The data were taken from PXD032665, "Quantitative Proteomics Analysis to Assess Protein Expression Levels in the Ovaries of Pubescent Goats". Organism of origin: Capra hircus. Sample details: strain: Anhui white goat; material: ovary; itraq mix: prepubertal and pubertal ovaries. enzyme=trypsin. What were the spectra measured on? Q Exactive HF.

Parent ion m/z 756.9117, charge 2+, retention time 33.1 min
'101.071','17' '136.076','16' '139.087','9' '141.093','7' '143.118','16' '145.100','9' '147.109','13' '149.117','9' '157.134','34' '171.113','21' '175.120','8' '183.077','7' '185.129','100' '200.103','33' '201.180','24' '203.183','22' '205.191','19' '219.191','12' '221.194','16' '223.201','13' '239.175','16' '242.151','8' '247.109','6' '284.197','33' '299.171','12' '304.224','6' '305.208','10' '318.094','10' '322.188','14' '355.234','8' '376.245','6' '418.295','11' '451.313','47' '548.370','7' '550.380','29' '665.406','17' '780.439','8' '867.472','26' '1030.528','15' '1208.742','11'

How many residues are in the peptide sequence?
Number of residues: 11.

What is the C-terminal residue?
Lysine, symbol K.

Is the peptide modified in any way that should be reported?
Yes, as follows: an iTRAQ 8-plex tag on K11.

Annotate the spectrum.
451.313 [y1 +K[iTRAQ8plex]], 550.380 [y2 +V], 665.406 [y3 +D], 780.439 [y4 +D], 867.472 [y5 +S], 1030.528 [y6 +Y], 185.129 [b2 +IA], 284.197 [b3 +V], 355.234 [b4 +A], 157.134 [a2], 143.118 [AV-CO internal], 171.113 [AV internal], 200.103 [AQ internal], 242.151 [AVA internal], 299.171 [VAQ internal], 318.094 [SDD internal], 101.071 [imm(Q)], 136.076 [imm(Y)]

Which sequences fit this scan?
IAVAQYSDDVK[iTRAQ8plex], probability 0.99

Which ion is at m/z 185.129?
The m/z 185.129 peak is b2, meaning the first 2 residues (IA), charge 1+.